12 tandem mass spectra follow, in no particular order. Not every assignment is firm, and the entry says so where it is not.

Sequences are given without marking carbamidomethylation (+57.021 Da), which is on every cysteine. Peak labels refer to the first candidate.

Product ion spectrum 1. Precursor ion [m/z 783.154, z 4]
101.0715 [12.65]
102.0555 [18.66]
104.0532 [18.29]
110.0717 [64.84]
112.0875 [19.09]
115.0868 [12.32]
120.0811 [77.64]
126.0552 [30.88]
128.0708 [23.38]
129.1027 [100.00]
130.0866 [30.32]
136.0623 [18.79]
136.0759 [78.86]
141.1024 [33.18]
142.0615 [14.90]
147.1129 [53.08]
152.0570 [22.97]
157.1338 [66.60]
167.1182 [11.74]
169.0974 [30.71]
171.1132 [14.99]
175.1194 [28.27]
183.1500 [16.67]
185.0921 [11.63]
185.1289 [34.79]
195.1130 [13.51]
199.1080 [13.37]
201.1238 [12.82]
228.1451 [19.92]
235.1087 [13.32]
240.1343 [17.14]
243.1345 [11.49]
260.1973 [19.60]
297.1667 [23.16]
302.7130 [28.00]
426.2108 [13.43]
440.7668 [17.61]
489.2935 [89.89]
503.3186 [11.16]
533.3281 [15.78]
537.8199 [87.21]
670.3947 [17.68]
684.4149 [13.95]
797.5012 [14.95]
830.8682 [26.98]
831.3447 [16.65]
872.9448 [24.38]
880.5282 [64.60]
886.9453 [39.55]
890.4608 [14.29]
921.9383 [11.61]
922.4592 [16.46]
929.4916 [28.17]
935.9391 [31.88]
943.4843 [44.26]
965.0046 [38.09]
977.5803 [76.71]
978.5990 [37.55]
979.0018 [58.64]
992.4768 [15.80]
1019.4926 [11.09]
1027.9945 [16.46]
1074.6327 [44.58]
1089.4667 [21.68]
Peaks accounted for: none
Shortlist: unassigned

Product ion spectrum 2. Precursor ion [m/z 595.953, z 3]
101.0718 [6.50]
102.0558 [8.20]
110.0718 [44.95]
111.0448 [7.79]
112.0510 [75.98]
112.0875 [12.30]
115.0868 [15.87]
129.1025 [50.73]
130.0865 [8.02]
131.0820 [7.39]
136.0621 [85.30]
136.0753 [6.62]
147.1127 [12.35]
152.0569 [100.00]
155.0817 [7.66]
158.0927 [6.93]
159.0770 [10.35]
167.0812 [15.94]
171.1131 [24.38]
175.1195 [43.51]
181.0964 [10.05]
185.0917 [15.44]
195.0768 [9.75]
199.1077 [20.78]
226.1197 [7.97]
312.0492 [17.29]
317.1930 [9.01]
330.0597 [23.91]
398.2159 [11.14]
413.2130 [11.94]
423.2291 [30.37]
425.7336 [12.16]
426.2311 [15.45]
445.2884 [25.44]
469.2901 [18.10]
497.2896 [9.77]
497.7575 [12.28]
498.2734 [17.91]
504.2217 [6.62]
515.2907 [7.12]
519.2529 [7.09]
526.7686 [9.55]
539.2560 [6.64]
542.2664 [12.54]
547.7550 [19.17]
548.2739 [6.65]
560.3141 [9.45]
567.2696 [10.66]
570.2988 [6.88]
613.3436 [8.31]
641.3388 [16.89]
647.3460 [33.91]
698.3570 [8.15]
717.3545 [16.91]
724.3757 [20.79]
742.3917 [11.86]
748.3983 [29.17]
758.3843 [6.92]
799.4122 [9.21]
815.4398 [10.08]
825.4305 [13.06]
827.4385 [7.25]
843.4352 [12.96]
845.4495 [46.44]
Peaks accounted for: 147.1127 -> y1 +K | 445.2884 -> y4 +AAR | 560.3141 -> y5 +D | 647.3460 -> y6 +S | 748.3983 -> y7 +T | 845.4495 -> y8 +P | 423.2291 -> y8++ | 159.0770 -> b2 +SA | 129.1025 -> y1-H2O | 130.0865 -> y1-NH3 | 827.4385 -> y8-H2O | 542.2664 -> b6-H3PO4 | 641.3388 -> b7-H3PO4 | 742.3917 -> b8-H3PO4 | 843.4352 -> b9-H3PO4 | 131.0820 -> a2 | 112.0875 -> Imm-R-NH3
Shortlist: {"SASRAS[Phospho]VTTPTSDAARK": "35%", "SAS[Phospho]RASVTTPTSDAARK": "25%", "SASRASVTT[Phospho]PTSDAARK": "15%", "SASRASVT[Phospho]TPTSDAARK": "10%"}

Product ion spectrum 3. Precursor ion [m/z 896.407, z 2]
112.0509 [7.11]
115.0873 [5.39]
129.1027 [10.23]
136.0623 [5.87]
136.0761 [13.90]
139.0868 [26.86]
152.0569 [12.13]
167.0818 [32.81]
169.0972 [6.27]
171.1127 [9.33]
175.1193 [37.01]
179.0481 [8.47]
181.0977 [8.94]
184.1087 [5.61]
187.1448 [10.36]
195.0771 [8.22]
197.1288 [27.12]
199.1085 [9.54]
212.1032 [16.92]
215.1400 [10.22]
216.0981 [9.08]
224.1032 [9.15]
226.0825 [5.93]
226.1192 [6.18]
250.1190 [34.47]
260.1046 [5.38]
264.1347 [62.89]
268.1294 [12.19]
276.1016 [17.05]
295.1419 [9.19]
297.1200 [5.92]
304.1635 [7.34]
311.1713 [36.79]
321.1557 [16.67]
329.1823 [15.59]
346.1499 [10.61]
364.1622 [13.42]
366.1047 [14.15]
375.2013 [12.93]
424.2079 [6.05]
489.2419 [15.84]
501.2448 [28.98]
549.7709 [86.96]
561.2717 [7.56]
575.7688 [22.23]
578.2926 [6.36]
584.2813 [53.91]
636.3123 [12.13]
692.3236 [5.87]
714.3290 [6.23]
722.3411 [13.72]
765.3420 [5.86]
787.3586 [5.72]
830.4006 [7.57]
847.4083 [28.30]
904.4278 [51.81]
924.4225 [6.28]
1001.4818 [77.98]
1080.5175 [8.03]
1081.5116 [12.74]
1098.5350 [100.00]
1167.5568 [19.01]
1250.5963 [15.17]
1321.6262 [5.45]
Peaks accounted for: 175.1193 -> y1 +R | 304.1635 -> y2 +E | 375.2013 -> y3 +A | 489.2419 -> y4 +N | 636.3123 -> y5 +F | 847.4083 -> y7 +PN | 904.4278 -> y8 +G | 1001.4818 -> y9 +P | 501.2448 -> y9++ | 1098.5350 -> y10 +P | 549.7709 -> y10++ | 215.1400 -> b2 +LT | 329.1823 -> b3 +N | 1080.5175 -> y10-H2O | 1081.5116 -> y10-NH3 | 1167.5568 -> y11-H3PO4 | 584.2813 -> y11-H3PO4++ | 197.1288 -> b2-H2O | 311.1713 -> b3-H2O | 187.1448 -> a2 | 171.1127 -> internal-PT-CO | 181.0977 -> internal-PT-H2O | 184.1087 -> internal-NP-CO | 199.1085 -> internal-PT | 212.1032 -> internal-NP | 216.0981 -> internal-TN | 366.1047 -> internal-PTS[Phospho]
Shortlist: {"LTNPTS[Phospho]PPGPNFNAER": "98%"}

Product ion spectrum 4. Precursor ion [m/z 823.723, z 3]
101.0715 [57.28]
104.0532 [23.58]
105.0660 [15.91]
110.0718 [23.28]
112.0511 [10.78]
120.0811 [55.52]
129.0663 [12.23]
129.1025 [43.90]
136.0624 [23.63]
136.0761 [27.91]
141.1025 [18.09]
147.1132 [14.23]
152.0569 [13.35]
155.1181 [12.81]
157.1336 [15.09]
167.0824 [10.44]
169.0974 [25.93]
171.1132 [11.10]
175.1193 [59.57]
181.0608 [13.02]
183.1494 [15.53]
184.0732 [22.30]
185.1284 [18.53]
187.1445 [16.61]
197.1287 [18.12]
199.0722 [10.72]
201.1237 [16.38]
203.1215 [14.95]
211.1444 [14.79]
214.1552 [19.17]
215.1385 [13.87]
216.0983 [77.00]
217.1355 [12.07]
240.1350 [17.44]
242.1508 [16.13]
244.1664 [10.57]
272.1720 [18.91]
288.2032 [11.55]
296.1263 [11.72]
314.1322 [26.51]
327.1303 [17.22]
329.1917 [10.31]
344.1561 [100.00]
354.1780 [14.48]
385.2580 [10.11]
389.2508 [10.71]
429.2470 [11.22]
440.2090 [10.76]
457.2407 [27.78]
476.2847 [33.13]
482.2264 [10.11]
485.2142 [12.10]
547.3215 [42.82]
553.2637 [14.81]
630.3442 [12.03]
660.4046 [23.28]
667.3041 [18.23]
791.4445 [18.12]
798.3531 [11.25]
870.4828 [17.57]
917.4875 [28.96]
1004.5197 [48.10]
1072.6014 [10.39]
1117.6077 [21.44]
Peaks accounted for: 175.1193 -> y1 +R | 288.2032 -> y2 +L | 389.2508 -> y3 +T | 476.2847 -> y4 +S | 547.3215 -> y5 +A | 660.4046 -> y6 +L | 791.4445 -> y7 +M | 216.0983 -> b2 +SQ | 344.1561 -> b3 +Q | 457.2407 -> b4 +I | 917.4875 -> y9-H3PO4 | 1004.5197 -> y10-H3PO4 | 1117.6077 -> y11-H3PO4 | 199.0722 -> b2-NH3 | 327.1303 -> b3-NH3 | 429.2470 -> a4 | 141.1025 -> internal-PA-CO | 157.1336 -> internal-LA-CO | 169.0974 -> internal-PA | 183.1494 -> internal-IP-CO | 185.1284 -> internal-LA | 187.1445 -> internal-TL-CO | 197.1287 -> internal-TL-H2O | 201.1237 -> internal-LS | 211.1444 -> internal-IP | 214.1552 -> internal-QI-CO | 215.1385 -> internal-TL | 240.1350 -> internal-PAA | 242.1508 -> internal-QI | 296.1263 -> internal-PTD-H2O | 314.1322 -> internal-PTD | 354.1780 -> internal-PAAN | 482.2264 -> internal-PTDPA | 485.2142 -> internal-PAANM | 553.2637 -> internal-PTDPAA | 101.0715 -> Imm-Q | 104.0532 -> Imm-M
Shortlist: {"SQQIPTDPAANMLSGS[Phospho]MLASTLR": "80%", "SQQIPTDPAANMLS[Phospho]GSMLASTLR": "20%"}

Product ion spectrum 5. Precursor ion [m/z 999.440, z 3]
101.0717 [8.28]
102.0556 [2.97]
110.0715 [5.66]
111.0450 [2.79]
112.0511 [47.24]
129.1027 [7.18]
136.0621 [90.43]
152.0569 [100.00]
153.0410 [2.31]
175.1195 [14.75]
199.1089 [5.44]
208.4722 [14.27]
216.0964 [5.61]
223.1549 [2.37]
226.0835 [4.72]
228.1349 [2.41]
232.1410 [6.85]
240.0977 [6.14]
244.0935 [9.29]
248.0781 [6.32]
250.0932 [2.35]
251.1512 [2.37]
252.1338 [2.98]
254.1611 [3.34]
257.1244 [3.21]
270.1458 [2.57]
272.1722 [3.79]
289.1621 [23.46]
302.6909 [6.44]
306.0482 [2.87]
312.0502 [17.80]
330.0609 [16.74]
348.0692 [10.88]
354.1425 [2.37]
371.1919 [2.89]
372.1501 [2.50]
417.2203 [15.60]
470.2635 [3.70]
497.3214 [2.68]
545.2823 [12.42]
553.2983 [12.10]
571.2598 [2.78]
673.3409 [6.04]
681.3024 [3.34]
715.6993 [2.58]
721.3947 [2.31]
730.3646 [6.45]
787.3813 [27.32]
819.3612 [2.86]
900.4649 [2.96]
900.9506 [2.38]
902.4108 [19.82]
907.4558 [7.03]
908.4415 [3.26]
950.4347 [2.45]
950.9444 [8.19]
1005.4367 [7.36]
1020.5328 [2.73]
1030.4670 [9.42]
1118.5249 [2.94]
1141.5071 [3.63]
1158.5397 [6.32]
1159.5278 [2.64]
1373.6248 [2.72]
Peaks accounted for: none
Shortlist: unidentified

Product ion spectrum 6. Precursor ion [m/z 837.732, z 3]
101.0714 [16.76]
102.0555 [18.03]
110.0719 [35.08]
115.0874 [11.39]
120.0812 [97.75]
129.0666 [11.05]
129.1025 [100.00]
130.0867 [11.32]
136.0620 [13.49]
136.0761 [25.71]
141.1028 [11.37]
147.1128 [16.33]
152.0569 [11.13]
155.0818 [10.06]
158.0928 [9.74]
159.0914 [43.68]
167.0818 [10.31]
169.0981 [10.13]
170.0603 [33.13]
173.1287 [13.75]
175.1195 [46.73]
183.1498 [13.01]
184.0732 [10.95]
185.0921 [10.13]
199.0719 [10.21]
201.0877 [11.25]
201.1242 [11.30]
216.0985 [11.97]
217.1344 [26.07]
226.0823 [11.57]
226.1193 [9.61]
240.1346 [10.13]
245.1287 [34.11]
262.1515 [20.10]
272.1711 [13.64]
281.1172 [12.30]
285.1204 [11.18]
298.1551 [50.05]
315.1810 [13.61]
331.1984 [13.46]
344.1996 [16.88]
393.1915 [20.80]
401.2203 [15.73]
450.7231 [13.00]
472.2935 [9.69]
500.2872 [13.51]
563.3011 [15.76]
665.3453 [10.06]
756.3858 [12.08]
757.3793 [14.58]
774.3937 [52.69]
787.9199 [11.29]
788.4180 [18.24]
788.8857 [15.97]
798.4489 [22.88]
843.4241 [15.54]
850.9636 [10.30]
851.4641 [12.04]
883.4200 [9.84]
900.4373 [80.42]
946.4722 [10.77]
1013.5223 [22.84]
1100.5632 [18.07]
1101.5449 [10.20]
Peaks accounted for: none
Shortlist: not identified

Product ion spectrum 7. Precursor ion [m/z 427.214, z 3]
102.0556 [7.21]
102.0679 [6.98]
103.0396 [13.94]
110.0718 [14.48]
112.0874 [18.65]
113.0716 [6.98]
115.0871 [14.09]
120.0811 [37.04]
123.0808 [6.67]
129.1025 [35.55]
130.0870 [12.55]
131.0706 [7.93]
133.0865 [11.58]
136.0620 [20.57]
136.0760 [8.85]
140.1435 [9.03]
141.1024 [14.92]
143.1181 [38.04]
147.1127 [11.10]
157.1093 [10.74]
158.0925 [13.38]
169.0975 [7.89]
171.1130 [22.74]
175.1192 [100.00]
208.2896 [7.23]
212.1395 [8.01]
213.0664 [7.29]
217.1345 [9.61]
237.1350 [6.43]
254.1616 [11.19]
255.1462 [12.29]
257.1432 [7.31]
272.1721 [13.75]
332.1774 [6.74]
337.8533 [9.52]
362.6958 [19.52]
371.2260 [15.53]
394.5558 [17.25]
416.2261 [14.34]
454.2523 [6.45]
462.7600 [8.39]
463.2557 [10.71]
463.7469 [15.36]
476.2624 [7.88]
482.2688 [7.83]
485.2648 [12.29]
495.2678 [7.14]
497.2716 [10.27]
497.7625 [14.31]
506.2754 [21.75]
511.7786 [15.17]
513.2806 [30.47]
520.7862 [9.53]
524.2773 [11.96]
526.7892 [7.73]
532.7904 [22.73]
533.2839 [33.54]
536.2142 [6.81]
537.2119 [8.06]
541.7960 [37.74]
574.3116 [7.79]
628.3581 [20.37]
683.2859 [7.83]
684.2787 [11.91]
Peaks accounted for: 175.1192 -> y1 +R | 171.1130 -> b2 +VA | 157.1093 -> y1-H2O | 158.0925 -> y1-NH3 | 574.3116 -> y5-H3PO4 | 462.7600 -> y8-H3PO4++ | 506.2754 -> y9-H3PO4++ | 541.7960 -> y10-H3PO4++ | 143.1181 -> a2 | 394.5558 -> precursor-H3PO4+++ | 112.0874 -> Imm-R-NH3
Shortlist: {"VASPRPSS[Phospho]SRR": "35%", "VASPRPS[Phospho]SSRR": "30%", "VASPRPSSS[Phospho]RR": "30%"}

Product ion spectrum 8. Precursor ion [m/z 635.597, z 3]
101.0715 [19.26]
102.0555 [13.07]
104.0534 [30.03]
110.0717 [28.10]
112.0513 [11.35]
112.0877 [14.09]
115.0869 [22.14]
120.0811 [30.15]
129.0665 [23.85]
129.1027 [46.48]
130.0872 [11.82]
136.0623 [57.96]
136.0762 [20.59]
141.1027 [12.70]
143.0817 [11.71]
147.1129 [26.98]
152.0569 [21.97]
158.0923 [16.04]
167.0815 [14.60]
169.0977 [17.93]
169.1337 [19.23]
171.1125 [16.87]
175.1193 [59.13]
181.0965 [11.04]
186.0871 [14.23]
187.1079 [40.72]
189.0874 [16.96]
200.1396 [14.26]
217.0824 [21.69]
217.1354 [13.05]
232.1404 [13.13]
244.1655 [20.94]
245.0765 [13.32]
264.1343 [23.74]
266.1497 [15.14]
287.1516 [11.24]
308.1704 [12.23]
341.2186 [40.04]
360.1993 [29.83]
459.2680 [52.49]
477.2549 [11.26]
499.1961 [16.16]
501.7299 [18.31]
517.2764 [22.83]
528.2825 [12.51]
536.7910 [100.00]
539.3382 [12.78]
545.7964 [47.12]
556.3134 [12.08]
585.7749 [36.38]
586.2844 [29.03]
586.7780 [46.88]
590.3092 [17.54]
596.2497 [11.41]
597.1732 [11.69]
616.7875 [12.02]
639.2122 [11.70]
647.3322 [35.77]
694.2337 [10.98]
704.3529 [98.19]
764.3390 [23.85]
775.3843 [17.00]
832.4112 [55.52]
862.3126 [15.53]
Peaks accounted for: 175.1193 -> y1 +R | 360.1993 -> y3 +NA | 459.2680 -> y4 +V | 590.3092 -> y5 +M | 647.3322 -> y6 +G | 704.3529 -> y7 +G | 775.3843 -> y8 +A | 832.4112 -> y9 +G | 158.0923 -> y1-NH3 | 597.1732 -> b5-H3PO4 | 694.2337 -> b6-H3PO4 | 862.3126 -> b8-H3PO4 | 186.0871 -> internal-GAG | 266.1497 -> internal-PPA | 104.0534 -> Imm-M | 112.0877 -> Imm-R-NH3
Shortlist: {"S[Phospho]MTNT[Phospho]PPALGAGGMVNAR": "75%", "SMT[Phospho]NT[Phospho]PPALGAGGMVNAR": "15%", "S[Phospho]MT[Phospho]NTPPALGAGGMVNAR": "5%"}

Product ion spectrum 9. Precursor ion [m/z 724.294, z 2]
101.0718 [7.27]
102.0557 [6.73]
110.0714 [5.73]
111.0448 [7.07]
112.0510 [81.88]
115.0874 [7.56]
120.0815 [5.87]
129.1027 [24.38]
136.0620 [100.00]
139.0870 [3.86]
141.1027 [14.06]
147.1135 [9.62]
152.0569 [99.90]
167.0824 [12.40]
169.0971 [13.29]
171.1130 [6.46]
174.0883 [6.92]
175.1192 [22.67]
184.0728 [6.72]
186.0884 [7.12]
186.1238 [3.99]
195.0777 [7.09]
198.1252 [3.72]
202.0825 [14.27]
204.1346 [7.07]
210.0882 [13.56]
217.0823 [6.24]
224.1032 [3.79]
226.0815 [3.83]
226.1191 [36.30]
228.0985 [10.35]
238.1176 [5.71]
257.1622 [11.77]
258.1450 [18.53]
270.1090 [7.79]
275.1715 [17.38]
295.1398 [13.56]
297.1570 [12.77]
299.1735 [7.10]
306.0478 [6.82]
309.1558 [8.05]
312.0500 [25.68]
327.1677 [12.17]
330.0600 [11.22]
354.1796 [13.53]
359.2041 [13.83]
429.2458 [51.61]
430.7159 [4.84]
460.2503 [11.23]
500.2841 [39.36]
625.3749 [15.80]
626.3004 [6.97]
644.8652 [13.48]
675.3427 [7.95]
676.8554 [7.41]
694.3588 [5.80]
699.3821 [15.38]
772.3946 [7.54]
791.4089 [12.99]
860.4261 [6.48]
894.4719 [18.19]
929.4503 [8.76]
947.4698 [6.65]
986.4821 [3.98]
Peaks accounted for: none
Shortlist: no reliable match

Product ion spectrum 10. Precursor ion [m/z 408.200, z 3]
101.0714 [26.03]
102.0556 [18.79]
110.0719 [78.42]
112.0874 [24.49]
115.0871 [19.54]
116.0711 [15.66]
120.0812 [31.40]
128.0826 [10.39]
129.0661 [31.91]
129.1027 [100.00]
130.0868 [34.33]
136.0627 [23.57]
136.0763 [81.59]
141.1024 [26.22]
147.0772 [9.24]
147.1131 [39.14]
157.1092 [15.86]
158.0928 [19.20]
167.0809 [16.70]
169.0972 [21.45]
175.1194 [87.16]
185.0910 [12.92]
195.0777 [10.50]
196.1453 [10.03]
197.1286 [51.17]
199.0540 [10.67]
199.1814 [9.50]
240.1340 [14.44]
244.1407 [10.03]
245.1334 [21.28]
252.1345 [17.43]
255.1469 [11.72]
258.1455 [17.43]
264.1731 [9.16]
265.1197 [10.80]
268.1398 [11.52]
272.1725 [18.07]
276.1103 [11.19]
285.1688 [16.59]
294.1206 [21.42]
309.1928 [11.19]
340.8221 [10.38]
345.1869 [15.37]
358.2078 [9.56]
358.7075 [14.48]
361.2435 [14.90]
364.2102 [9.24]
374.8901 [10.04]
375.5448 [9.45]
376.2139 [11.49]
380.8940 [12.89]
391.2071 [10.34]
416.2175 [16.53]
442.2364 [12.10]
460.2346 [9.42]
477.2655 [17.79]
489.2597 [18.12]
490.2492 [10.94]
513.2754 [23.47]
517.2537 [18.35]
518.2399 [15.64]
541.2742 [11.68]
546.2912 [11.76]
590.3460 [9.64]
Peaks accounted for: 147.1131 -> y1 +K | 376.2139 -> y3 +TQ | 477.2655 -> y4 +T | 590.3460 -> y5 +I | 364.2102 -> y6++ +H | 129.1027 -> y1-H2O | 130.0868 -> y1-NH3 | 258.1455 -> y2-NH3 | 358.2078 -> y3-H2O | 460.2346 -> y4-NH3 | 442.2364 -> y8-H3PO4++ | 268.1398 -> b5-H3PO4++ | 101.0714 -> a1 | 375.5448 -> precursor-H3PO4+++ | 110.0719 -> Imm-H
Shortlist: {"QIS[Phospho]SHITTQK": "60%", "QISS[Phospho]HITTQK": "40%"}

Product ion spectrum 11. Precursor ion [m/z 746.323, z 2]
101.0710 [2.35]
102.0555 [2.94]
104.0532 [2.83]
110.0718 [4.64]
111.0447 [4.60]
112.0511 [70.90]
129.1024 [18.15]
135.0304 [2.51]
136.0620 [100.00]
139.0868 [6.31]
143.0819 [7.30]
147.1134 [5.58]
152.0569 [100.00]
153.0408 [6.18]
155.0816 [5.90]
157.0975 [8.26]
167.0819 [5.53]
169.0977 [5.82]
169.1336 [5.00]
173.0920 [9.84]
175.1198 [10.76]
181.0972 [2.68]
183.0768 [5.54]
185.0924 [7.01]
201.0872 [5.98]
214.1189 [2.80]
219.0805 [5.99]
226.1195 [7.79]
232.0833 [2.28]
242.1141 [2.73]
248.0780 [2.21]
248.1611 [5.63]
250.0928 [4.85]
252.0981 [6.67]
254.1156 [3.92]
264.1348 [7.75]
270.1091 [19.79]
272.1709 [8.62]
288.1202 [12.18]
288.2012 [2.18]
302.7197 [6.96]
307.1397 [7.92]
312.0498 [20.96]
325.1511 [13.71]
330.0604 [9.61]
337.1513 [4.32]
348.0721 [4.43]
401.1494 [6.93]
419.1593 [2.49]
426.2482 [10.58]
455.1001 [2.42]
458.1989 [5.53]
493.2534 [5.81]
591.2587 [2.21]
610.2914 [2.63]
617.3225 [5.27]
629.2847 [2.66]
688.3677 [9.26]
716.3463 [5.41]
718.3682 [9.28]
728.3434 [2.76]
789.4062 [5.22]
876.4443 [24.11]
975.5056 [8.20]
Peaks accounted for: 147.1134 -> y1 +K | 248.1611 -> y2 +T | 201.0872 -> b2 +EA | 288.1202 -> b3 +S | 419.1593 -> b4 +M | 129.1024 -> y1-H2O | 617.3225 -> y6-H3PO4 | 688.3677 -> y7-H3PO4 | 789.4062 -> y8-H3PO4 | 876.4443 -> y9-H3PO4 | 975.5056 -> y10-H3PO4 | 183.0768 -> b2-H2O | 270.1091 -> b3-H2O | 401.1494 -> b4-H2O | 102.0555 -> a1 | 173.0920 -> a2 | 104.0532 -> Imm-M
Shortlist: {"EASMVSTAS[Phospho]SNVTK": "50%", "EASMVSTASS[Phospho]NVTK": "40%"}

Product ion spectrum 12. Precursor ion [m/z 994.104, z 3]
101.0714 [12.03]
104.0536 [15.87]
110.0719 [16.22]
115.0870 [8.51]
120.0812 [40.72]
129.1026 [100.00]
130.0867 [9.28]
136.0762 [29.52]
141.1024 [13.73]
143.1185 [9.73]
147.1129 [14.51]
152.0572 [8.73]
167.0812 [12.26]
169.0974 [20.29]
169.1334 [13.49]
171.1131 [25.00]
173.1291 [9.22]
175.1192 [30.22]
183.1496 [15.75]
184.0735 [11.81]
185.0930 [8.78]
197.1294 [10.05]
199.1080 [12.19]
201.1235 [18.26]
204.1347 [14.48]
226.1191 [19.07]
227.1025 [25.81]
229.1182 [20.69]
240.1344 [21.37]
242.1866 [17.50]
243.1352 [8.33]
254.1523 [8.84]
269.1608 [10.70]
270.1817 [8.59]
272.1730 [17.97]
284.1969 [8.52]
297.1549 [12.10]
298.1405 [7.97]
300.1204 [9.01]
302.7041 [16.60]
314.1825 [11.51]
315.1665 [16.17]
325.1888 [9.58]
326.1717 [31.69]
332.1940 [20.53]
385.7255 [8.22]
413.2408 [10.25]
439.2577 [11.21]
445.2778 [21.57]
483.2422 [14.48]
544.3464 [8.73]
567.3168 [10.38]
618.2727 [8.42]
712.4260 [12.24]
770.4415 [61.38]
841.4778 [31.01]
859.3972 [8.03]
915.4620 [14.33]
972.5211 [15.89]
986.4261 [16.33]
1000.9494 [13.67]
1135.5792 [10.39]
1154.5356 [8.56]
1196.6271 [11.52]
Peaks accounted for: none
Shortlist: none found

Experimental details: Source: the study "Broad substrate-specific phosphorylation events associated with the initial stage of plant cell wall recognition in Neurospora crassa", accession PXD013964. Sample species: Neurospora crassa. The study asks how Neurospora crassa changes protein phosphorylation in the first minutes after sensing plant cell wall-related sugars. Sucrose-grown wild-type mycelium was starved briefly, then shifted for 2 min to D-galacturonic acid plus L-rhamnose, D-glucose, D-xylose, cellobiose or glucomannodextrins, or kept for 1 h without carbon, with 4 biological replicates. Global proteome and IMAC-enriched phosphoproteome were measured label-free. Mass spectrometer: Q Exactive.